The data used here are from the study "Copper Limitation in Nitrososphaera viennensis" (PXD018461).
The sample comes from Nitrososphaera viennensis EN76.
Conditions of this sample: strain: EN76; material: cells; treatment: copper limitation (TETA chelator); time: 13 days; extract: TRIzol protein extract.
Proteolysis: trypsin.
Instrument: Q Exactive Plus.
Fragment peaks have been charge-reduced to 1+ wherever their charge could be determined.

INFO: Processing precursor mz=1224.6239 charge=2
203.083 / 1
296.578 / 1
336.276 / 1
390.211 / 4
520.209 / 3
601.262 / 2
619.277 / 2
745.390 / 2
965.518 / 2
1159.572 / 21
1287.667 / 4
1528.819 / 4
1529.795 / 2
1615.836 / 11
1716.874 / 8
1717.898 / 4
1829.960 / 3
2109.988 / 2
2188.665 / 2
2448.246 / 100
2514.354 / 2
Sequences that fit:
- TTMADVLTSGALKGEEVNAAVSGAR | probable
Mods: none | Molecular formula: C101H174N30O38S | Matched intensity: 90% | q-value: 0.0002 | Order taken from the database: T1-D5, G10-L12, G14-V17, N18-V21, S22-R25
Ions assigned:
2448.25: precursor
1159.57: y12
1615.84: y17
1716.87: y18
1287.67: y13
390.21: y4
1528.82: y16
520.21: b5
1829.96: y19
619.28: b6
745.39: y8
601.26: b6-H2O